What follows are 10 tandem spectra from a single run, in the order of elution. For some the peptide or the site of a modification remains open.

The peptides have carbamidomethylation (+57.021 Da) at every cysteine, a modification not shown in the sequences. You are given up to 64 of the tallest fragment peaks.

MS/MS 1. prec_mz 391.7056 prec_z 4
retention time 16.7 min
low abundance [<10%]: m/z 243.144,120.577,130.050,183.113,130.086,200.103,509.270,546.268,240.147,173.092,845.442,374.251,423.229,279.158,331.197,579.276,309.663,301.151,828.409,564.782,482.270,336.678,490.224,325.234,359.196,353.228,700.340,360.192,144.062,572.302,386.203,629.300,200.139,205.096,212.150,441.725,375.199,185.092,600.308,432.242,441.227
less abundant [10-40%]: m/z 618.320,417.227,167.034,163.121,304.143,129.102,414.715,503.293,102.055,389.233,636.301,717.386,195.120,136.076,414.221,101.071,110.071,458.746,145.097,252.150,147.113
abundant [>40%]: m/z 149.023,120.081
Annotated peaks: 147.113 y1 +K | 374.251 y3 +RA | 503.293 y4 +E | 252.150 y4++ | 618.320 y5 +D | 309.663 y5++ | 717.386 y6 +V | 359.196 y6++ | 845.442 y7 +Q | 423.229 y7++ | 458.746 y8++ +A | 509.270 y9++ +T | 304.143 b2 +RM[+15.9949] | 417.227 b3 +I | 546.268 b4 +E | 129.102 y1-H2O | 130.086 y1-NH3 | 200.139 y2-H2O | 243.144 y4-H2O++ | 600.308 y5-H2O | 301.151 y5-NH3++ | 414.221 y7-H2O++ | 414.715 y7-NH3++ | 564.782 y10-H2O++ | 240.147 b2-CH4SO | 144.062 b2-NH3++ | 353.228 b3-CH4SO | 482.270 b4-CH4SO | 629.300 b5-H2O | 700.340 b6-H2O | 828.409 b7-H2O | 389.233 a3 | 145.097 int TA-CO | 173.092 int TA | 200.103 int AQ | 101.071 imm. Q | 102.055 imm. E
Peptide: RM[+15.9949]IETAQVDERAK selected as M+1
Chance of being right: 0.99
Monoisotopic mass: 1561.7882 Da
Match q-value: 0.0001
Source protein: Ras-related protein Rab-21 (RAB21, Q9UL25)
Observed mass: 1562.793 Da (M+1 peak)

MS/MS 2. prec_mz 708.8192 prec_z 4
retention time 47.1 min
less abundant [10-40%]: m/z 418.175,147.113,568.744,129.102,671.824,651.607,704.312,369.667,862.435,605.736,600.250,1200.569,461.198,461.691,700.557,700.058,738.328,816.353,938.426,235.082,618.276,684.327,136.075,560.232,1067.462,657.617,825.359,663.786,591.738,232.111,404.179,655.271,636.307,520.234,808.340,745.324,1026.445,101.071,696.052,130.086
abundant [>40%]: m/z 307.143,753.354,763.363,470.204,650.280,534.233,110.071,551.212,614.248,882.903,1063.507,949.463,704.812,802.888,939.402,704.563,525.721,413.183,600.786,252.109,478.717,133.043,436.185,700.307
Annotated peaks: 147.113 y1 +K | 307.143 y2 +C | 436.185 y3 +E | 551.212 y4 +D | 650.280 y5 +V | 763.363 y6 +I | 862.435 y7 +V | 949.463 y8 +S | 1063.507 y9 +N | 1200.569 y10 +H | 600.786 y10++ | 636.307 y11++ +A | 671.824 y12++ +A | 753.354 y13++ +Y | 802.888 y14++ +V | 882.903 y15++ +C | 252.109 b2 +NH | 738.328 b6 | 369.667 b6++ | 825.359 b7 +S | 413.183 b7++ | 939.402 b8 +N | 470.204 b8++ | 1067.462 b9 +Q | 534.233 b9++ | 614.248 b10++ +C | 663.786 b11++ +V | 816.353 b14++ +YAA | 129.102 y1-H2O | 130.086 y1-NH3 | 418.175 y3-H2O | 938.426 y16-NH3++ | 235.082 b2-NH3 | 404.179 b7-H2O++ | 461.198 b8-H2O++ | 461.691 b8-NH3++ | 525.721 b9-NH3++ | 605.736 b10-NH3++ | 655.271 b11-NH3++ | 1026.445 b18-NH3++ | 704.312 prec-NH3++++ | 101.071 imm. Q | 110.071 imm. H | 133.043 imm. C(cam) | 136.075 imm. Y | 704.563 prec-NH3++++ isotope | 704.812 prec-NH3++++ 2nd isotope
Peptide: NHRESNSNQCVYAAHNSVIVDECK selected as M+1
Chance of being right: 0.99
Monoisotopic mass: 2830.2511 Da
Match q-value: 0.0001
Source protein: Excitatory amino acid transporter 2 (SLC1A2, P43004)
Observed mass: 2831.248 Da (M+1 peak)

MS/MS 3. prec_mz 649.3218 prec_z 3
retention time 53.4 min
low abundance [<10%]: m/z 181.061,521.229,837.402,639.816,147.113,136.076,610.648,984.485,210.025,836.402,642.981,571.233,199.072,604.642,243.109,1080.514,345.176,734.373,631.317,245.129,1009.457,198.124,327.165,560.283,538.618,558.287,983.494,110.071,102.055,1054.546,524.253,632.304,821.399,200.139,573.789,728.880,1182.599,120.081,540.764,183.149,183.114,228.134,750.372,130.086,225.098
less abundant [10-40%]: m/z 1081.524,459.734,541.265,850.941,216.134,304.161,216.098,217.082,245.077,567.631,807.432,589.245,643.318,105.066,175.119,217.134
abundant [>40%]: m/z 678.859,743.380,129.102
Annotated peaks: 175.119 y1 +R | 304.161 y2 +E | 459.734 y7++ | 524.253 y8++ +E | 573.789 y9++ +V | 678.859 y11++ +PI | 743.380 y12++ +E | 807.432 y13++ +K | 538.618 y13+++ | 850.941 y14++ +S | 567.631 y14+++ | 610.648 y15+++ +E | 245.077 b2 +DE | 589.245 b5 +SKE | 821.399 b14++ | 734.373 y12-H2O++ | 571.233 b5-H2O | 217.082 a2 | 642.981 prec-H2O+++ | 643.318 prec-NH3+++ | 198.124 int SK-H2O | 216.134 int SK | 327.165 int ESK-H2O | 345.176 int ESK | 102.055 imm. E
Peptide: DESKEPIVEVRTEEER selected as M+1
Chance of being right: 0.99
Monoisotopic mass: 1943.9436 Da
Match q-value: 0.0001
Source protein: Neural cell adhesion molecule 1 (NCAM1, P13591)
Observed mass: 1944.944 Da (M+1 peak)

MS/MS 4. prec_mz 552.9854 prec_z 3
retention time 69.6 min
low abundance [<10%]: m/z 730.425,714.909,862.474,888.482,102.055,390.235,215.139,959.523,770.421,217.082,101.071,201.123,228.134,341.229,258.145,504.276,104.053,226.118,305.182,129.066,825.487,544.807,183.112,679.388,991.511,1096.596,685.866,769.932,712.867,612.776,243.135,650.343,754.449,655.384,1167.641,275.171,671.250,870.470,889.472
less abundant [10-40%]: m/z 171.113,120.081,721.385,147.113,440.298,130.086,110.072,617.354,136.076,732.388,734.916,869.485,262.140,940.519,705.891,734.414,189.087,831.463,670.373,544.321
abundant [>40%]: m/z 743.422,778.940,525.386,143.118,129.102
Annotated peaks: 147.113 y1 +K | 262.140 y2 +D | 390.235 y3 +K | 504.276 y4 +N | 617.354 y5 +I | 732.388 y6 +D | 831.463 y7 +V | 888.482 y8 +G | 679.388 y12++ | 714.909 y13++ +A | 743.422 y14++ +G | 778.940 y15++ +A | 171.113 b2 +VA | 228.134 b3 +G | 655.384 b7 | 825.487 b9 +IG | 129.102 y1-H2O | 130.086 y1-NH3 | 870.470 y8-H2O | 734.414 y14-H2O++ | 734.916 y14-NH3++ | 769.932 y15-H2O++ | 770.421 y15-NH3++ | 143.118 a2 | 101.071 int AG-CO | 129.066 int AG | 440.298 int RIIG
Peptide: VAGASRIIGVDINKDK selected as M+1
Chance of being right: 0.99
Monoisotopic mass: 1654.9366 Da
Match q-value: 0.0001
Source protein: Alcohol dehydrogenase class-3 (ADH5, P11766)
Observed mass: 1655.934 Da (M+1 peak)

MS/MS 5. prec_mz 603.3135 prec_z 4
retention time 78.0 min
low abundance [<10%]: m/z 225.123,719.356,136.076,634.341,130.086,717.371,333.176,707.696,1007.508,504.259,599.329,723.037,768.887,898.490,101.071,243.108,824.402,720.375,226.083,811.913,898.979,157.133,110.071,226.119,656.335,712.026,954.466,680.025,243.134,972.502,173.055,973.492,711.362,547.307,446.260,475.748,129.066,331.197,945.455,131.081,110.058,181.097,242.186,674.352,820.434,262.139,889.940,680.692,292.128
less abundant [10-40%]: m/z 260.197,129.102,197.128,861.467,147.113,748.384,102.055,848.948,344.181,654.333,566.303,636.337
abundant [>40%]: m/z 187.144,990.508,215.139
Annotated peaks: 147.113 y1 +K | 260.197 y2 +L | 446.260 y4 +AD | 656.335 y11++ | 720.375 y12++ +K | 820.434 y14++ +SL | 547.307 y14+++ | 848.948 y15++ +G | 566.303 y15+++ | 898.490 y16++ +V | 599.329 y16+++ | 680.025 y18+++ +NQ | 723.037 y19+++ +E | 243.134 b2 +EL | 129.102 y1-H2O | 130.086 y1-NH3 | 242.186 y2-H2O | 811.913 y14-NH3++ | 225.123 b2-H2O | 973.492 b17-H2O++ | 102.055 a1 | 215.139 a2 | 344.181 a3 | 101.071 imm. Q | 110.071 imm. H
Peptide: ELENQVGSLKEQHLRDSADLK selected as M+1
Chance of being right: 0.90
Runners-up: ELEN[+0.9840]QVGSLKEQHLRDSADLK (confidence 0.05)
The 1 Da shift has two readings: isotope or deamidation.
Monoisotopic mass: 2408.2296 Da
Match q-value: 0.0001
Source protein: Sarcolemmal membrane-associated protein (SLMAP, Q14BN4)
Observed mass: 2409.225 Da (M+1 peak)

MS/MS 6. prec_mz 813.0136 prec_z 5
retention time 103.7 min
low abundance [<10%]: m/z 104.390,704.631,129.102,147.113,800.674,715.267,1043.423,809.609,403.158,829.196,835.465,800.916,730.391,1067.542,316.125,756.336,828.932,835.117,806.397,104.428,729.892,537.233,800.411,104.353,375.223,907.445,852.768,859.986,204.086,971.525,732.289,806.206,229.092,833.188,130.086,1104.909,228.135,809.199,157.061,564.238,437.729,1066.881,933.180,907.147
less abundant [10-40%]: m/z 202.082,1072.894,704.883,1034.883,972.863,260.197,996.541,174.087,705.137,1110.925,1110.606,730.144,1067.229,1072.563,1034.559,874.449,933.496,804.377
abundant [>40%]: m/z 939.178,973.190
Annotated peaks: 147.113 y1 +K | 260.197 y2 +L | 375.223 y3 +D | 874.449 y8 | 437.729 y8++ | 859.986 y16++ | 835.117 y23+++ | 939.178 y26+++ +PNT | 972.863 y27+++ +T | 996.541 y28+++ +A | 1034.559 y29+++ +N | 1072.563 y30+++ +N | 202.082 b2 +NS | 316.125 b3 +N | 403.158 b4 +S | 732.289 b8 | 129.102 y1-H2O | 130.086 y1-NH3 | 715.267 b8-NH3 | 174.087 a2 | 228.135 int LN | 229.092 int NN | 973.190 y27+++ isotope | 1072.894 y30+++ isotope
Peptide: NSNSGNSALNNATPNTPRQNTSTPVRKPGPLPSSLDDLK selected as M+1
Chance of being right: 0.65
Runners-up: NSNSGNSALNNATPN[+0.9840]TPRQNTSTPVRKPGPLPSSLDDLK (confidence 0.05); NSNSGNSALNNATPNTPRQN[+0.9840]TSTPVRKPGPLPSSLDDLK (confidence 0.05)
The 1 Da shift has two readings: isotope or deamidation.
Observed mass: 4060.032 Da (M+1 peak)

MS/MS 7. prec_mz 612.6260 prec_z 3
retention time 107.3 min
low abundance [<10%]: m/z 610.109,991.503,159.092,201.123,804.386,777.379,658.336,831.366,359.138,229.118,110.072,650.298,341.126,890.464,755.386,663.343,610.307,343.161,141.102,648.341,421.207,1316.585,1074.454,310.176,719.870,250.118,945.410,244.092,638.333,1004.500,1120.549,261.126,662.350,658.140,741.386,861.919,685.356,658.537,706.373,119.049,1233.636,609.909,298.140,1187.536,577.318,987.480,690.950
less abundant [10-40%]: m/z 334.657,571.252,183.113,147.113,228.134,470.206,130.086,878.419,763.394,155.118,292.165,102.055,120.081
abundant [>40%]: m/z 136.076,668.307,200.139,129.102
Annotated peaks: 147.113 y1 +K | 310.176 y2 +Y | 470.206 y3 +C | 571.252 y4 +T | 668.307 y5 +P | 334.657 y5++ | 831.366 y6 +Y | 945.410 y7 +N | 1074.454 y8 +E | 1187.536 y9 +I | 1316.585 y10 +E | 228.134 b2 +NI | 648.341 b5 +YKE | 890.464 b7 +IE | 1004.500 b8 +N | 129.102 y1-H2O | 130.086 y1-NH3 | 292.165 y2-H2O | 650.298 y5-H2O | 987.480 b8-NH3 | 200.139 a2 | 244.092 int EN | 341.126 int PTC-H2O | 359.138 int PTC | 421.207 int YKE | 102.055 imm. E | 136.076 imm. Y
Peptide: NIYKEIENYPTCYK selected as M+1
Chance of being right: 0.99
Monoisotopic mass: 1833.8607 Da
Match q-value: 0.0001
Source protein: Gamma-soluble NSF attachment protein (NAPG, Q99747)
Observed mass: 1834.856 Da (M+1 peak)

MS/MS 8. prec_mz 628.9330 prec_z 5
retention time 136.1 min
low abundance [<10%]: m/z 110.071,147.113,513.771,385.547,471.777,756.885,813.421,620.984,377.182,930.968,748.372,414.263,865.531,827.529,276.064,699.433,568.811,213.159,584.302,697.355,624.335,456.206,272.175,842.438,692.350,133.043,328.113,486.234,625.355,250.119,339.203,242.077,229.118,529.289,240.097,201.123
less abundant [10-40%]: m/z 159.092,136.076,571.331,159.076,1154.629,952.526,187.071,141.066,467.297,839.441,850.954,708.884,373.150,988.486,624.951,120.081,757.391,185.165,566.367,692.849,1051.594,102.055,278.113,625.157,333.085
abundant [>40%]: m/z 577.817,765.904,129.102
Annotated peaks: 147.113 y1 +K | 571.331 y5 | 414.263 y7++ +KK | 471.777 y8++ +D | 529.289 y9++ +D | 1154.629 y10 +P | 577.817 y10++ | 385.547 y10+++ | 708.884 y12++ +YV | 765.904 y13++ +N | 850.954 y15++ +GI | 930.968 y16++ +C | 620.984 y16+++ | 988.486 y17++ +D | 187.071 b2 +GE | 373.150 b3 +W | 486.234 b4 +I | 839.441 b8 | 952.526 b9 +I | 1051.594 b10 +V | 129.102 y1-H2O | 568.811 y10-H2O++ | 757.391 y13-NH3++ | 842.438 y15-NH3++ | 159.076 a2 | 185.165 int IV-CO | 201.123 int ID-CO | 213.159 int IV | 229.118 int ID | 250.119 int NY-CO | 276.064 int DC | 278.113 int NY | 328.113 int PDD | 333.085 int DCG | 339.203 int PGAI | 377.182 int NYV | 456.206 int PDDK | 584.302 int PDDKK | 102.055 imm. E | 133.043 imm. C(cam) | 136.076 imm. Y | 159.092 imm. W
Peptide: GEWIKPGAIVIDCGINYVPDDKKPNGRK selected as M+1
Chance of being right: 0.99
Monoisotopic mass: 3138.6284 Da
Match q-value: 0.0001
Source protein: C-1-tetrahydrofolate synthase, cytoplasmic (MTHFD1, P11586)
Observed mass: 3139.629 Da (M+1 peak)

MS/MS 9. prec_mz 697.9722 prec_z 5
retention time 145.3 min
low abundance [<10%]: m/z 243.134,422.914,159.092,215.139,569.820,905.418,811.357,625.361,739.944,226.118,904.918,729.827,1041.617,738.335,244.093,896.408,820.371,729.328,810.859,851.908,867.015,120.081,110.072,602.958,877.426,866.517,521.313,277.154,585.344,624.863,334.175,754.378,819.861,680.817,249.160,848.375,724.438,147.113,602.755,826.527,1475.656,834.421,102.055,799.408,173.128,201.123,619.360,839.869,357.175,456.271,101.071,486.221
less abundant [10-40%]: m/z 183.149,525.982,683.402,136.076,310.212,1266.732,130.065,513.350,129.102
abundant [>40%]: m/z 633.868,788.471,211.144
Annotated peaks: 147.113 y1 +K | 513.350 y4 +PLR | 826.527 y7 +QGK | 1041.617 y9 +SQ | 521.313 y9++ | 585.344 y10++ +Q | 1266.732 y11 +P | 633.868 y11++ | 422.914 y11+++ | 683.402 y12++ +V | 739.944 y13++ +I | 788.471 y14++ +P | 525.982 y14+++ | 866.517 y16++ +GV | 243.134 b2 +IE | 357.175 b3 +N | 486.221 b4 +E | 1475.656 b12 | 738.335 b12++ | 819.861 b13++ +Y | 904.918 b15++ +LG | 129.102 y1-H2O | 624.863 y11-H2O++ | 625.361 y11-NH3++ | 729.328 b12-H2O++ | 729.827 b12-NH3++ | 810.859 b13-H2O++ | 811.357 b13-NH3++ | 896.408 b15-NH3++ | 215.139 a2 | 183.149 int PI-CO | 211.144 int PI | 226.118 int PQ | 244.093 int EN | 249.160 int YL-CO | 277.154 int YL | 310.212 int VPI | 334.175 int YLG | 101.071 imm. Q | 102.055 imm. E | 136.076 imm. Y | 159.092 imm. W | 867.015 y16++ isotope | 905.418 b15++ isotope
Peptide: IENESDMIRNWSYLGVPIVPQSQQGKPLRK selected as M+3
Chance of being right: 0.99
Monoisotopic mass: 3481.8140 Da
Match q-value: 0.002
Source protein: Syntaxin-binding protein 3 (STXBP3, O00186)
Observed mass: 3484.825 Da (M+3 peak)

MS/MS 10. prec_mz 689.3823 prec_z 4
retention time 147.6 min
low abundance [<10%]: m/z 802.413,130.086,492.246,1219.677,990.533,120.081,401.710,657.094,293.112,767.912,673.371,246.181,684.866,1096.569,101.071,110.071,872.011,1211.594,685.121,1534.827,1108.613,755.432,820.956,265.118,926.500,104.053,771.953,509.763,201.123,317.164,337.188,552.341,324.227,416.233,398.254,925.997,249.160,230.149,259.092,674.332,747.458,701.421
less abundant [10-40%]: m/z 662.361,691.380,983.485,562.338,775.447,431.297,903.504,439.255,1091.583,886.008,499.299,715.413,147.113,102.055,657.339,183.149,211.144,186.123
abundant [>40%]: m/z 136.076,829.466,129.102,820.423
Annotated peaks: 147.113 y1 +K | 246.181 y2 +V | 431.297 y4 +GK | 562.338 y5 +M | 691.380 y6 +E | 820.423 y7 +E | 983.485 y8 +Y | 492.246 y8++ | 1096.569 y9 +L | 1211.594 y10 +D | 1534.827 y13 +PII | 767.912 y13++ | 925.997 y16++ +STK | 398.254 b3 +RIQ | 499.299 b4 +T | 662.361 b5 +Y | 775.447 b6 +L | 903.504 b7 +Q | 990.533 b8 +S | 1091.583 b9 +T | 1219.677 b10 +K | 715.413 b12++ +PI | 771.953 b13++ +I | 829.466 b14++ +D | 886.008 b15++ +L | 129.102 y1-H2O | 130.086 y1-NH3 | 673.371 y6-H2O | 337.188 y6-H2O++ | 802.413 y7-H2O | 401.710 y7-H2O++ | 820.956 b14-NH3++ | 684.866 prec-NH3++++ | 183.149 int PI-CO | 186.123 int GK | 211.144 int PI | 230.149 int TK | 259.092 int EE | 265.118 int TY | 293.112 int YE | 317.164 int MGK | 324.227 int PII | 416.233 int MGKV | 439.255 int PIID | 552.341 int PIIDL | 101.071 imm. Q | 102.055 imm. E | 104.053 imm. M | 136.076 imm. Y | 685.121 prec-NH3++++ isotope | 926.500 y16++ isotope
Peptide: RIQTYLQSTKPIIDLYEEMGKVK selected as M+1
Chance of being right: 0.90
Monoisotopic mass: 2752.4833 Da
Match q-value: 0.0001
Source protein: UMP-CMP kinase (CMPK1, P30085)
Observed mass: 2753.500 Da (M+1 peak)

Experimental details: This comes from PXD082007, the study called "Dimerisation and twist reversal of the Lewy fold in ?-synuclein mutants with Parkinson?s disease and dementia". Biological source: Homo sapiens. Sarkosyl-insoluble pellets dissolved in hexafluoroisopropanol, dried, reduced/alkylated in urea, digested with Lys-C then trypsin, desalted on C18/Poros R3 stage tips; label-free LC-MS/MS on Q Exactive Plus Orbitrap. Experimental condition: material: brain; extract: sarkosyl-insoluble fraction; clinical group: Parkinson's disease; method: label-free LC-MS/MS, Q Exactive Plus. Enzyme used for proteolysis: trypsin. The fragmentation method was HCD.